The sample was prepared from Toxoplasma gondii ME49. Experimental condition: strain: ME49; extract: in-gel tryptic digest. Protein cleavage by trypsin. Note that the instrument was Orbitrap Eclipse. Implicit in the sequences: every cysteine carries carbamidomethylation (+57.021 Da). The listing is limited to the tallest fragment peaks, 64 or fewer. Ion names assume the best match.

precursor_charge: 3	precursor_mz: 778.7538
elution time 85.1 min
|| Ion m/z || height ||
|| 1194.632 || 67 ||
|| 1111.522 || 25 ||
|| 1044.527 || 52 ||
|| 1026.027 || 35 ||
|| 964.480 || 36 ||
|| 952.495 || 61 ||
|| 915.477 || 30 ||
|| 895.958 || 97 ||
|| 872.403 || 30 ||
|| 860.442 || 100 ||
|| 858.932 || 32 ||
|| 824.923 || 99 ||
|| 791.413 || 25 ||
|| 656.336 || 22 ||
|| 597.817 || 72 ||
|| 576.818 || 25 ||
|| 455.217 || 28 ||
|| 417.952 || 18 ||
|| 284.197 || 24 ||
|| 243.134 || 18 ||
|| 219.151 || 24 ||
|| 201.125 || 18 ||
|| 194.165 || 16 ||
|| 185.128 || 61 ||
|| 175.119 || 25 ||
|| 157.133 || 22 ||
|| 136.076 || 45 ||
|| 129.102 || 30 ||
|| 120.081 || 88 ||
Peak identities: y10 1194.632 | y10^2 597.817 | y14^2 824.923 | y15^2 860.442 | y16^2 895.958 | y17^2 952.495 | y18^2 1026.027 | b2 185.128 | b3 284.197 | y1-18 129.102 | a2 157.133 | internal LE 243.134 | internal PLED 455.217 | Imm-F 120.081
What it could be:
1. LAVFLAAPLEDPRDALQHTEK: 90%
Modifications: none
Calculated mass: 2333.2379 Da
Precursor error: +0.7 ppm
Explained intensity: 65%
Bond coverage: 7 of 20
Source protein: Anonymous antigen-1, putative (TGME49_312630, S8ERI9)
Position in protein: 1233-1253
Protein's organism: Toxoplasma gondii
Neutral mass: 2333.240 Da